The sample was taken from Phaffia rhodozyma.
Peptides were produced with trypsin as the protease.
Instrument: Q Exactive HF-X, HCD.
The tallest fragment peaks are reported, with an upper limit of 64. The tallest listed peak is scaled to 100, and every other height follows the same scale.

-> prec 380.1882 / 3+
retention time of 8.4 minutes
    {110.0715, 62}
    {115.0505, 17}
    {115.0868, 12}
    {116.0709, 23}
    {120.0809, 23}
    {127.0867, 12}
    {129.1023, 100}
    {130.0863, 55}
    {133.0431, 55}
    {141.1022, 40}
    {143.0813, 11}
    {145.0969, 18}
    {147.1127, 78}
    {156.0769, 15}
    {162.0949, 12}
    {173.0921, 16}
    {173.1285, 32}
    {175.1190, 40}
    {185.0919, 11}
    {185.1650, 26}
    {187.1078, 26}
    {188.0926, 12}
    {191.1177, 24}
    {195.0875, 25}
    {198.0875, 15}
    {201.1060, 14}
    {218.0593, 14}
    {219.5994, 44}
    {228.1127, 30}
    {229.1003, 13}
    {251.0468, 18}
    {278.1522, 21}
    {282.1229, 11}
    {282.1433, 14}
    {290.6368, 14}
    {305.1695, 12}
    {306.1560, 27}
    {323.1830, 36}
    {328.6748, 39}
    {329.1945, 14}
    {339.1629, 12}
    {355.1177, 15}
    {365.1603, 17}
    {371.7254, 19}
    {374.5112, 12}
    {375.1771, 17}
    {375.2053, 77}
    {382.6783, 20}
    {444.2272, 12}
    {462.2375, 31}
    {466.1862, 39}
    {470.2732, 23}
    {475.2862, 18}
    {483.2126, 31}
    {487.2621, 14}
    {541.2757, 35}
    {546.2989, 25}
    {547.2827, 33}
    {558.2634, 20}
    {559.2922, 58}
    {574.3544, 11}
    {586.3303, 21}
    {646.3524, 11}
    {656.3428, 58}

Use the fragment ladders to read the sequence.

Precursor neutral mass is 1137.543 Da (m/z 380.1882, charge state 3+).

y series | from C-terminus | start H2O + H+ (19.018):
y1 147.1127: +128.0949 = K
y2 278.1522: +131.0395 = M
y3 375.2053: +97.0531 = P
y4 462.2375: +87.0322 = S
y5 559.2922: +97.0547 = P
y6 656.3428: +97.0506 = P
From the last y ion to the whole peptide (MH+): 482.21 = an open gap

b fragments, read from the N-terminus, starting with one proton (1.007):
b? 323.1830: +322.1757 = an open gap
b? 483.2126: +160.0296 = C(+57.02)

The steps fix [322.1757]C[+57.0215]PPSPMK, where a mass stands for residues that they leave open.

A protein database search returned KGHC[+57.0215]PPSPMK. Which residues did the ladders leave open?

322.1757 = KGH (calculated 322.175)
Its calculated mass is 1137.542 Da, and the precursor gives 1137.543.

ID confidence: 99%
Peak labels:
110.0715,H immonium
129.1023,y1-H2O
130.0863,y1-NH3
133.0431,C(cam) immonium
147.1127,y1
162.0949,b3++
185.0919,PS internal
195.0875,GH internal
201.1060,PM-CO internal
229.1003,PM internal
278.1522,y2
282.1229,b5-NH3++
282.1433,PPS internal
290.6368,b5++
305.1695,b3-H2O
306.1560,b3-NH3
323.1830,b3
328.6748,y6++
339.1629,b6++
355.1177,GHC[+57.0215] internal
374.5112,prec-NH3+++
375.2053,y3
382.6783,b7++
444.2272,y4-H2O
462.2375,y4
466.1862,b4-NH3
483.2126,b4
541.2757,y5-H2O
559.2922,y5
656.3428,y6